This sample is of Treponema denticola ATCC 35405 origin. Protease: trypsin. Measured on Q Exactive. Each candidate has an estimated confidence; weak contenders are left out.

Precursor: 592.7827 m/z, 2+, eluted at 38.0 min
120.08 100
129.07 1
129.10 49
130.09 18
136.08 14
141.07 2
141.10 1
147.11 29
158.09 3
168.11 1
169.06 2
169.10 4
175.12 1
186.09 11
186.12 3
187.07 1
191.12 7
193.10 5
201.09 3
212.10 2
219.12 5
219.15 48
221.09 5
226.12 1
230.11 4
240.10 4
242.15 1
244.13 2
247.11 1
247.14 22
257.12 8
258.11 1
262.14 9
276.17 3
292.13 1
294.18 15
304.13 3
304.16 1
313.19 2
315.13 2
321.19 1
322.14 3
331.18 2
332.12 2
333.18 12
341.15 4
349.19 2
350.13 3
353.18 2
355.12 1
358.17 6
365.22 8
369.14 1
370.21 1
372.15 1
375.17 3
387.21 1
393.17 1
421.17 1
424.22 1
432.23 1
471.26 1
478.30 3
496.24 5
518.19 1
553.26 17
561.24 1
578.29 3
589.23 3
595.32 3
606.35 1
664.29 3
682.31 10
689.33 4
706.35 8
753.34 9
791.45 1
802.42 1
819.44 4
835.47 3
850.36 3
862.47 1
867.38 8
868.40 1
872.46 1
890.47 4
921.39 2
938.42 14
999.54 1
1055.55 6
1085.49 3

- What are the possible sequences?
  1) VFANAEGYADK	0.99

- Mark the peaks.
  120.08 immonium F, 129.10 y1-H2O, 130.09 y1-NH3, 136.08 immonium Y, 147.11 y1, 158.09 int. AN-CO, 169.06 int. EG-H2O, 186.09 int. AN, 187.07 int. EG, 193.10 int. GY-CO, 201.09 int. AE, 219.15 a2, 221.09 int. GY, 240.10 int. AEG-H2O, 244.13 y2-H2O, 247.14 b2, 257.12 int. ANA, 258.11 int. AEG, 262.14 y2, 292.13 int. GYA, 315.13 int. NAE, 332.12 int. EGY-H2O, 333.18 y3, 350.13 int. EGY, 372.15 int. NAEG, 421.17 int. AEGY, 432.23 b4, 496.24 y4, 553.26 y5, 664.29 y6-H2O, 682.31 y6, 689.33 b7, 753.34 y7, 850.36 y8-NH3, 867.38 y8, 921.39 y9-NH3, 938.42 y9, 1085.49 y10
Probable second peptide in the scan: KGYTQQLAFK/2 at m/z 592.33, with 186.12 b2, 294.18 y2, 349.19 b3, 365.22 y3, 478.30 y4, 706.35 b6, 819.44 b7, 835.47 y7, 890.47 b8, 1055.55 y9